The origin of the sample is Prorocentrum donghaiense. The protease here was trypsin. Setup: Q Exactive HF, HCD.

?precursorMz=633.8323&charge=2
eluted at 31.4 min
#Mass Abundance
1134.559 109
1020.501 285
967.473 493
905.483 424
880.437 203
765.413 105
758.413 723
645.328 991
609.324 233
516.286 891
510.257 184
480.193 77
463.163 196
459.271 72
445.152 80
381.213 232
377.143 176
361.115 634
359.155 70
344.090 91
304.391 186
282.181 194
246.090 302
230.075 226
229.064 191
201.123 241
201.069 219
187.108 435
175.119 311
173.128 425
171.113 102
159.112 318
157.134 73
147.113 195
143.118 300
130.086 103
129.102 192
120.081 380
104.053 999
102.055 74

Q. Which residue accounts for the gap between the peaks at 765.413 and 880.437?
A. The spacing of 115.024 matches aspartate (D), whose residue mass is 115.027.

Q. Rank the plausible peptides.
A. VSLSDGVVEYAK
Assignment confidence: very high, 99%

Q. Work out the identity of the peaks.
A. 147.113 y1, 381.213 y3, 510.257 y4, 609.324 y5, 765.413 y7, 880.437 y8, 967.473 y9, 187.108 b2, 129.102 y1-H2O, 130.086 y1-NH3, 201.123 y2-NH3, 282.181 b3-H2O, 159.112 a2, 359.155 int SDGV, 102.055 E immonium

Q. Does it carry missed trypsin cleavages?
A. None were missed.

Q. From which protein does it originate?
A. ribulose-bisphosphate carboxylase (rbcL, U3NHZ5), residues 472 to 483 (shared; other genes: 26).

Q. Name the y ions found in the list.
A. y1, y3, y4, y5, y7, y8 and y9.

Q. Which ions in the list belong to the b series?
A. b2.